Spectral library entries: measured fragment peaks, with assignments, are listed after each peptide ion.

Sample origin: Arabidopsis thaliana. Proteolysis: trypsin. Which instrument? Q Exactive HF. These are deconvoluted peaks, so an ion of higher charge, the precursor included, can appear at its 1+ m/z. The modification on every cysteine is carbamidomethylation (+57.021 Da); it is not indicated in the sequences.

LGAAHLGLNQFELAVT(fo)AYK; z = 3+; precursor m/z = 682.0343
1363.735	100
1346.713	19 <b13-H2O>
975.538	15 <b10>
1042.590	15
922.488	14 <y8>
587.353	13
793.446	13 <y7>
847.478	11 <b9>
680.363	10 <y6>
1179.643	10
673.366	9
927.568	9
664.303	8
700.437	8
437.177	7
609.324	7 <y5>
1069.553	7 <y9>
322.151	6
294.155	6
813.521	5
864.509	5
551.221	5
175.119	4
563.329	4 <b6>
777.391	4
1077.585	4
1236.670	4
492.245	4 <y4-H2O>
733.441	3 <b8>
925.459	3
935.462	3
665.324	3
324.230	3
636.306	3
450.250	3 <b5>
620.353	3 <b7>
310.175	2 <y2>
1094.612	2 <a11>
862.450	2
401.288	2
904.477	2 <y8-H2O>
171.113	2 <b2>
734.408	2
1162.613	2
594.299	2
211.144	2
701.457	2
147.113	2 <y1>
552.209	2
664.862	2
1122.605	2 <b11>
1110.561	2
958.517	2
510.260	2 <y4>
958.505	2 <b10-NH3>
390.209	2
277.121	2
1234.621	2 <b12-NH3>
816.858	1
288.203	1
649.322	1
381.214	1 <y3>
838.462	1
325.189	1
Estimated confidence: good

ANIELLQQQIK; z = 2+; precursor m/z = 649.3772
186.087	100 <b2>
999.583	53 <y8>
1279.612	50
870.542	49 <y7>
757.458	44 <y6>
644.373	29 <y5>
299.172	23 <b3>
147.113	23 <y1>
243.134	21 <IE internal>
129.102	20 <y1-H2O>
120.081	19
215.139	19 <IE-CO internal>
233.165	18
428.213	17 <b4>
254.149	17
175.119	17
506.305	15
516.315	14 <y4>
136.076	14
169.061	13 <b2-NH3>
809.398	11
110.072	11
1038.511	11
862.440	11
166.061	11
411.186	10 <b4-NH3>
130.086	10 <y1-NH3>
843.507	9
627.349	9 <y5-NH3>
200.139	9 <NI-CO internal>
1112.675	8 <y9>
201.123	8
141.066	8
271.175	8 <a3>
337.124	7
629.377	7
242.150	7 <LQ internal>
541.299	7 <b5>
367.100	7
1269.625	7
356.221	7 <IEL internal>
361.198	7
260.195	7 <y2>
388.254	7 <y3>
228.134	7 <NI internal>
173.128	7
383.193	6
187.144	6
282.144	6 <b3-NH3>
499.288	6 <y4-NH3>
261.161	6
219.051	6
497.291	6
270.145	6
982.561	6 <y8-NH3>
197.128	6
914.534	6
1011.589	5
1132.569	5
742.453	5
941.528	5
524.272	5 <b5-NH3>
101.071	5 <Imm-Q>
611.345	5
Estimated confidence: firm

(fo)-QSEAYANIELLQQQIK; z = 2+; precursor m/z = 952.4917
444.172	100 <b4>
373.135	57 <b3>
1297.745	47 <y11>
999.584	46 <y8>
1226.709	38 <y10>
607.236	34 <b5>
355.124	31 <b3-H2O>
1460.808	25 <y12>
644.374	24 <y5>
905.399	24 <b8>
757.458	23 <y6>
870.541	19 <y7>
1112.670	18 <y9>
678.273	18 <b6>
426.161	18 <b4-H2O>
516.314	15 <y4>
244.093	10 <b2>
147.113	10 <y1>
226.082	10 <b2-H2O>
627.348	8 <y5-NH3>
1280.719	8 <y11-NH3>
388.255	6 <y3>
499.291	6 <y4-NH3>
1209.685	6 <y10-NH3>
199.071	5 <SE-H2O internal>
260.196	5 <y2>
1531.852	5 <y13>
337.114	5
660.258	5 <b6-H2O>
1904.903	5
288.118	5 <SEA internal>
589.224	4 <b5-H2O>
792.315	4 <b7>
349.149	4 <YAN internal>
887.381	4 <b8-H2O>
1443.780	4 <y12-NH3>
427.150	4 <b4-NH3>
327.127	3
1532.829	3
371.229	3 <y3-NH3>
1043.510	3
853.485	3
498.298	3
611.346	3
626.368	3
674.350	3
775.287	3 <b7-NH3>
585.304	3
723.402	3
326.152	3
1034.444	3 <b9>
257.124	3 <QQ internal>
136.076	3 <Imm-Y>
982.564	3 <y8-NH3>
1308.713	3
235.107	3 <AY internal>
981.583	3
470.261	3 <NIEL internal>
422.238	3
157.060	2 <b1>
217.082	2 <SE internal>
370.252	2
207.113	2 <AY-CO internal>
746.392	2
Estimated confidence: good

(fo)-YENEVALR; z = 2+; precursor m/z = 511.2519
173.128	100
820.467	82
650.362	46
359.241	36 <y3>
201.123	31
102.055	31 <Imm-E>
86.097	28 <Imm-L/I>
458.308	27 <y4>
258.145	25
701.394	24 <y6>
175.119	22 <y1>
164.071	17 <a1>
136.076	12 <Imm-Y>
321.108	11 <b2>
587.352	11 <y5>
143.118	11
684.373	9 <y6-NH3>
1003.482	8
288.203	8 <y2>
244.093	8
72.081	8 <Imm-V>
84.045	7 <Imm-E-H2O>
130.050	6
129.103	6
226.082	5
763.440	5
522.300	5
593.343	5
343.234	5
120.080	4
171.112	4
101.071	4
493.731	4
200.139	4
192.065	4 <b1>
303.096	4 <b2-H2O>
564.188	4 <b4>
293.112	3 <a2>
87.056	3 <Imm-N>
435.150	3 <b3>
84.081	3
409.170	3
795.393	3
110.071	3
338.097	3
480.274	3
228.135	3
147.112	3
793.382	3
391.160	3
199.179	2
813.406	2 <y7-NH3>
479.778	2
342.211	1 <y3-NH3>
74.061	1
216.097	1
121.065	1
417.140	1 <b3-H2O>
292.129	1
427.185	1
130.087	1
600.227	1
240.135	1
650.242	1
Estimated confidence: good